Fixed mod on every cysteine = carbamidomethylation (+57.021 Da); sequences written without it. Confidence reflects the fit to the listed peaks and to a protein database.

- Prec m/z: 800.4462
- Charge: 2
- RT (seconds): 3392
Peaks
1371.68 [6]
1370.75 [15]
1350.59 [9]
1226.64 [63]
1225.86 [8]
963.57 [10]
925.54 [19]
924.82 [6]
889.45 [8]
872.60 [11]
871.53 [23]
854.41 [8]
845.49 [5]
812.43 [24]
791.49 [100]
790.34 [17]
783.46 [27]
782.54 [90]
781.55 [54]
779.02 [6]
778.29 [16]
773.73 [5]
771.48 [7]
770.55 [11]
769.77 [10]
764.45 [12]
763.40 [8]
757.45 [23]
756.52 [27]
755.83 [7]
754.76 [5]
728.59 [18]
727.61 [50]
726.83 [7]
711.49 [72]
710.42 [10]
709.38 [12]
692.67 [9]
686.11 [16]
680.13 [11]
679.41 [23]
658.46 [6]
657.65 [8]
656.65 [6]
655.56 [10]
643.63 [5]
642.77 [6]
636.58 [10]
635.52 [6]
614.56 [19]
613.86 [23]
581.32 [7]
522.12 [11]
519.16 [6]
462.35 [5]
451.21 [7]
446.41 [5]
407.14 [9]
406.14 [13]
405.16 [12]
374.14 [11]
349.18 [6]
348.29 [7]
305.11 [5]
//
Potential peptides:
1. QSGTPGFLTPPAPVPK(+6)	99%
Modified residues: a heavy SILAC label on K16 | Elemental formula: C68[13C]6H116N18O21 | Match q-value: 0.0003 | From protein: Serine/threonine-protein kinase WNK1 (Wnk1, P83741) | Precursor neutral mass: 1598.878 Da | Residues the ladder does not order: Q1-T4, P5-F7, P11-A12, P13-V14, P15-K16
What each peak is: 374.14 is b4+, 446.41 is y4+, 613.86 is y12++, 614.56 is y6+, 655.56 is y13-H2O++, 711.49 is y7+, 727.61 is y15-H2O++, 791.49 is precursor-H2O++, 812.43 is y8+, 871.53 is b9-H2O+, 872.60 is b9-H2O+ M+1, 889.45 is b9+, 925.54 is y9+, 1226.64 is y12+, 1350.59 is b14+

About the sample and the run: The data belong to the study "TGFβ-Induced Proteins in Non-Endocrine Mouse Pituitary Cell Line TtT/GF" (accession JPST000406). The sample is from Mus musculus. Sample conditions: strain: TtT/GF; material: cultured cells; silac mix: vehicle (light) and SB431542 TGFβ receptor I inhibitor (heavy); fraction: fraction 21. Digestion: trypsin. Spectra were acquired on LTQ Orbitrap. Expect fragment mass errors of up to 0.5 m/z.